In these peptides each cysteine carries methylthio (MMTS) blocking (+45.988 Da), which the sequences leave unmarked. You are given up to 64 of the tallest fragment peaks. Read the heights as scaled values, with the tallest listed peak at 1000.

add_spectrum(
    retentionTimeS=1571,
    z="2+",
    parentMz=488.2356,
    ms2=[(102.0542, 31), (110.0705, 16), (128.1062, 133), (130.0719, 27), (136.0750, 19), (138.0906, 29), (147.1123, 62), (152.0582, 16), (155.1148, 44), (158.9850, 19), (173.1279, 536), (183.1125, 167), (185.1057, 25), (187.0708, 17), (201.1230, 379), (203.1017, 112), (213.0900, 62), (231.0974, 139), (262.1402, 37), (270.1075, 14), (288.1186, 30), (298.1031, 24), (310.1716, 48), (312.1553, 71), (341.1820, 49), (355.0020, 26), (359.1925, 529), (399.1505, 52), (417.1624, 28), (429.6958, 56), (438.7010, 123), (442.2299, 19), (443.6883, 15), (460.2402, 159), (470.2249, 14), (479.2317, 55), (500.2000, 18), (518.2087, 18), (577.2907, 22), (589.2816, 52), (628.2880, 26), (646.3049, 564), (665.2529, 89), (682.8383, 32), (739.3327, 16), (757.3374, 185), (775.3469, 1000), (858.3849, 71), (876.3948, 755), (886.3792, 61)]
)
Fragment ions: y1 = 147.11; y2 = 262.14; y3 = 359.19; y4 = 460.24; y5 = 589.28; y6 = 646.30; y7 = 775.35; y8 = 876.39; y8(2+) = 438.70; b2 = 201.12; y3-H2O = 341.18; y4-H2O = 442.23; y6-H2O = 628.29; y7-H2O = 757.34; y8-H2O = 858.38; y8-H2O(2+) = 429.70; b2-H2O = 183.11; b3-H2O = 312.16; a2 = 173.13; precursor-H2O(2+) = 479.23; EG internal = 187.07; TE-CO internal = 203.10; TE internal = 231.10; TEG-H2O internal = 270.11; TEG internal = 288.12; TEGE internal = 417.16; immonium E = 102.05
Call: VTEGETPDK
Match probability: 0.99
Mods: none; Elemental formula: C40H66N10O18; Theoretical neutral mass: 974.4557 Da; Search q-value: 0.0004; Protein: Transthyretin-like family protein (HPBE_LOCUS12857, A0A183FWM6); Termini: one end was not made by the enzyme; Residues the ladder does not order: none

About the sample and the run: The sample was sourced from Heligmosomoides polygyrus bakeri. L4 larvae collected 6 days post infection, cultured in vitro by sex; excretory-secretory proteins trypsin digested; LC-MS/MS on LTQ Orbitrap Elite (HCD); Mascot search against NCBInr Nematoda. Sample details: material: excretory-secretory products; time: L4 stage (6 days post infection). Digestion of the proteins employed trypsin. Acquisition instrument: LTQ Orbitrap Elite.